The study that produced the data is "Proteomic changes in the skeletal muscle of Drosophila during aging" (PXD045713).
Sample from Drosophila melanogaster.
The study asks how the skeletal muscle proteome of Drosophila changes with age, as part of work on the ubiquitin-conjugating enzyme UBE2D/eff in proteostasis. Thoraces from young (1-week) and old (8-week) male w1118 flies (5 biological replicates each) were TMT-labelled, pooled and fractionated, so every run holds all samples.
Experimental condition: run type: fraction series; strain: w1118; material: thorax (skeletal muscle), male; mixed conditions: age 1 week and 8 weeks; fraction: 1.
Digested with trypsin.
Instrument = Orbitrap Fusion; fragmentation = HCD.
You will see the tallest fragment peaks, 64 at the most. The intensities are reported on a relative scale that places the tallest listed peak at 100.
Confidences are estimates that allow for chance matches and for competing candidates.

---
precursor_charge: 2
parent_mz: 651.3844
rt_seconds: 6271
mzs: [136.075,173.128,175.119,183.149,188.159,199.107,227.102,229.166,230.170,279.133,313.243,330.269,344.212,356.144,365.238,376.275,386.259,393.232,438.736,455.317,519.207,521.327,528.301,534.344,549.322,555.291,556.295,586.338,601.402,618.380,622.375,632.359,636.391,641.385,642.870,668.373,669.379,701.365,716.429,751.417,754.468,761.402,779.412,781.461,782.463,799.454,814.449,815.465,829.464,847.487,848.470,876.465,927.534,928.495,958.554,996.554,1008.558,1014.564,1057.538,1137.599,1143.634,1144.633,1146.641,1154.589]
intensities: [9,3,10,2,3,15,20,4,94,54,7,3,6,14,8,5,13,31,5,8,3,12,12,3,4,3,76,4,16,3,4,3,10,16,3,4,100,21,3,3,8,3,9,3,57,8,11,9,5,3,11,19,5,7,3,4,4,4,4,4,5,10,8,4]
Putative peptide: (+229.16)-NLEDLLSIR
Match confidence: very likely
PTMs: a TMT 6/10/11-plex tag on the N-terminus | Error: -0.9 ppm | Share of listed intensity explained: 22% | Cleavages seen: 7 of 8 | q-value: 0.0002 | Neutral mass: 1300.754 Da
Peak assignments:
- 175.119: y1 +R
- 601.402: y5
- 716.429: y6 +D
- 958.554: y8 +LE
- 344.212: b1 +(+229.16)-N
- 586.338: b3 +LE
- 701.365: b4 +D
- 814.449: b5 +L
- 927.534: b6 +L
- 1014.564: b7 +S
- 996.554: b7-H2O
- 642.870: p-NH3++
- 230.170: intact tag